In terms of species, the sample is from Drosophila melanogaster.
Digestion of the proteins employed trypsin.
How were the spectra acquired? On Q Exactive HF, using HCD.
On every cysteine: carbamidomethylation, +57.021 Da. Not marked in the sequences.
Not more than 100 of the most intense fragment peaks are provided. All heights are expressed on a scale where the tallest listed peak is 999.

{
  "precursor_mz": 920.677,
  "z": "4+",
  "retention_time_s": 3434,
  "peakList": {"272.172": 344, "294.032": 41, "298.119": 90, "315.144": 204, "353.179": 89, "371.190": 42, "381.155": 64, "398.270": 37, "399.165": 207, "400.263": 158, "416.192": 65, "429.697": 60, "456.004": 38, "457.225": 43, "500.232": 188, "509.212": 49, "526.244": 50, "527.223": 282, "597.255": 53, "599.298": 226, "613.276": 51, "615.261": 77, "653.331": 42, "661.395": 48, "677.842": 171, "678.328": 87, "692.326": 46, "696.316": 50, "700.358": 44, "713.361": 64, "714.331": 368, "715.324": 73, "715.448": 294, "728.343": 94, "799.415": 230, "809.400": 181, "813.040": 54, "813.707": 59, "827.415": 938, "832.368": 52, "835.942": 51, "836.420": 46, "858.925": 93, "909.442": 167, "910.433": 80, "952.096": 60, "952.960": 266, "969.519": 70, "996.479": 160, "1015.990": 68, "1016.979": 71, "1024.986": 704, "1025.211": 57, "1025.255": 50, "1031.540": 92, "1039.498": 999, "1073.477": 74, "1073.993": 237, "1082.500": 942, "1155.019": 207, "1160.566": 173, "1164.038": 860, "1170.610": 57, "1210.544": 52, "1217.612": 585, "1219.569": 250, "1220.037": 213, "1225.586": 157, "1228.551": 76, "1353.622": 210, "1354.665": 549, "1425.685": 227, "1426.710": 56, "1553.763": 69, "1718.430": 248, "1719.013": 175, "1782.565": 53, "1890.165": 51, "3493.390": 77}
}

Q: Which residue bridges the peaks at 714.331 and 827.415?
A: It works out to 113.084, which fits leucine or isoleucine (L/I) (residue mass 113.084).

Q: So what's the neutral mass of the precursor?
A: 3678.679 Da, obtained as 4 × (m/z − 1.00728).

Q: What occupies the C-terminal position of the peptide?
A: The residue is arginine (R).

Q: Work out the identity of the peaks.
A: y2 (272.172) | y3 (400.263) | y6 (715.448) | y9 (1031.540) | y11 (1217.612) | y12 (1354.665) | y12^2 (677.842) | y13 (1425.685) | y13^2 (713.361) | y14 (1553.763) | y15^2 (858.925) | y16^2 (909.442) | y17^2 (952.960) | y18^2 (996.479) | y19^2 (1024.986) | y20^2 (1082.500) | y21^2 (1164.038) | b4 (371.190) | b6 (599.298) | b7 (714.331) | b8 (827.415) | b10 (1039.498) | b11 (1225.586) | b12 (1353.622) | y19-H2O^2 (1015.990) | y20-H2O^2 (1073.477) | y20-NH3^2 (1073.993) | y21-H2O^2 (1155.019) | y22-NH3^2 (1219.569) | b4-H2O (353.179) | b7-H2O (696.316) | b8-H2O (809.400) | a8 (799.415) | int(WQ) (315.144) | int(PDW) (399.165) | int(PSSVE) (500.232) | int(PDWQ) (527.223) | int(PSSVED) (615.261)

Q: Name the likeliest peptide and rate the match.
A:
1. VPSSVEDLPDWQYDGSSTYQAHGENSDTTLKPR (good, 90%)
2. PVSSVEDLPDWQYDGSSTYQAHGENSDTTLKPR (speculative, 5%)
Two adjacent residues could be the other way round.